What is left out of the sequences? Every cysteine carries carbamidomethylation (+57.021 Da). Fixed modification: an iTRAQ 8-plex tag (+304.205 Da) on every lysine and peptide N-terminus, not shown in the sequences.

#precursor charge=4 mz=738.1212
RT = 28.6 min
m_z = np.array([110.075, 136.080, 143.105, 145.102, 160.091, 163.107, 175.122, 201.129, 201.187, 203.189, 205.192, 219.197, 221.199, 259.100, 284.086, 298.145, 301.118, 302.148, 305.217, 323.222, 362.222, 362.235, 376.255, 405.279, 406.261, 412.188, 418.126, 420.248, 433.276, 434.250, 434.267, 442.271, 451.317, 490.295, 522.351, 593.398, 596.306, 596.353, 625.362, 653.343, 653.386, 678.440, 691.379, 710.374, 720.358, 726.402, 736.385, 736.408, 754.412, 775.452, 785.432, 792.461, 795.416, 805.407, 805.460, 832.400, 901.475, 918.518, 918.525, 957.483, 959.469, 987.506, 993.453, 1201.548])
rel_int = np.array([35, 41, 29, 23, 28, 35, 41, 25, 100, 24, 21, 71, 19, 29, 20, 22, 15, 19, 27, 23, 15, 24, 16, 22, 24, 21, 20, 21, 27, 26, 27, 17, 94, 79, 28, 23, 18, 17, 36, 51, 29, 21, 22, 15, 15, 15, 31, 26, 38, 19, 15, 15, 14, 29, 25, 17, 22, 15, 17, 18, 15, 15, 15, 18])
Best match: GAGYTFGQDISEQFNHTNNLK (0.90)
Precursor mass error: -10.9 ppm
Matched intensity: 30%
Cleavages seen: 9 of 20
Order taken from the database: G7-E12, Q13-N18, N19-L20
Labelled peaks: b1 at 362.235, a2 at 405.279, internal-YTF at 412.188, b2 at 433.276, y1 at 451.317, b3 at 490.295, a4 at 625.362, b4 at 653.343, y3 at 678.440, y9^2 at 710.374, b5-H2O at 736.385, b5 at 754.412, y4-NH3 at 775.452, b6 at 901.475, y14-H2O^2 at 987.506

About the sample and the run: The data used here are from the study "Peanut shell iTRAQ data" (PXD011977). Taxonomy: Arachis hypogaea. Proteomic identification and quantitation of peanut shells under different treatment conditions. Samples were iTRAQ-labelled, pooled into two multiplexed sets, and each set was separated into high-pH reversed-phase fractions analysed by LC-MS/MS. The sample was digested using trypsin. Instrument | TripleTOF 5600.